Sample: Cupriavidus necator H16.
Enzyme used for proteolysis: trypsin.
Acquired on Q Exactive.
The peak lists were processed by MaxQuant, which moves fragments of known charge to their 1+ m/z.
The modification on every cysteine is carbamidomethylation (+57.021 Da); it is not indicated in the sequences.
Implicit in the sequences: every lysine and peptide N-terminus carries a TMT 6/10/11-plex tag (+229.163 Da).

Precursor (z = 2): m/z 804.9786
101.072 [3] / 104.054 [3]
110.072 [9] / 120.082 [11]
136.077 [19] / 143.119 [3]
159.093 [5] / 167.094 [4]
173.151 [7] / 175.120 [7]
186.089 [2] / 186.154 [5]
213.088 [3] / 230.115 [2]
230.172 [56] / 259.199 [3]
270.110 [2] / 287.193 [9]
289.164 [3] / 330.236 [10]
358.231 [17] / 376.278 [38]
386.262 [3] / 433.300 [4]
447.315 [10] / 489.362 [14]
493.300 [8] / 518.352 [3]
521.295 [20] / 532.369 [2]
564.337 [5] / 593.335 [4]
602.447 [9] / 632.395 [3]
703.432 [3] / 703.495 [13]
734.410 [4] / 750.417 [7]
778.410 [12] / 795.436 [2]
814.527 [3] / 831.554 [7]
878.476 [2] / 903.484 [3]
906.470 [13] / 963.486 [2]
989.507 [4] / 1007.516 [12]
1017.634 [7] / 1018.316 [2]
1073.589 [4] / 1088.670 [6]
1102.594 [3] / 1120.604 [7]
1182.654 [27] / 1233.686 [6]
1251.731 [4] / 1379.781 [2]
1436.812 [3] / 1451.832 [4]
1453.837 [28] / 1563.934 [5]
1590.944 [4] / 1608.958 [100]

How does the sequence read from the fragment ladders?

The uncharged mass of the precursor at m/z 804.9786 (2+) is 1607.943 Da.

Beginning at water plus a proton (19.018), read the y ions from the C-terminus:
y1 376.278: +357.260 = K(+229.16)
y2 489.362: +113.084 = L/I
y3 602.447: +113.085 = L/I
y4 703.495: +101.048 = T
y5 831.554: +128.059 = Q
y6 1017.634: +186.080 = W
y7 1088.670: +71.036 = A
y8 1251.731: +163.061 = Y
Spacing between the final y ion and MH+: 357.22 = maybe Q, or A + G, after taking off the terminal +229.16; order not shown

For the b series, read from the N-terminus and start from a proton (1.007):
b1 287.193: +286.186 = G with the terminal +229.16
b2 358.231: +71.038 = A
b3 521.295: +163.064 = Y
b5 778.410: +257.115 = maybe A + W, or E + Q; order not shown
b6 906.470: +128.060 = Q
b7 1007.516: +101.046 = T
b8 1120.604: +113.088 = L/I
b9 1233.686: +113.082 = L/I
From: last b ion; to: whole peptide (MH+ - H2O); difference: 357.25 = K(+229.16)

GAYAWQTLLK, calculated mass 1607.944 Da, is the peptide that was matched. Telling L from I takes more than these masses.

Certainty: confident, 99%
What each peak is:
376.278	y1
489.362	y2
602.447	y3
703.495	y4
831.554	y5
1017.634	y6
1088.670	y7
1251.731	y8
287.193	b1
358.231	b2
521.295	b3
778.410	b5
906.470	b6
1007.516	b7
1120.604	b8
1233.686	b9
814.527	y5-17
989.507	b7-18
1102.594	b8-18
259.199	a1
330.236	a2
493.300	a3
750.417	a5
878.476	a6
1608.958	precursor
230.115	int(QT)
101.072	imm. Q
136.077	imm. Y
159.093	imm. W
230.172	tag ion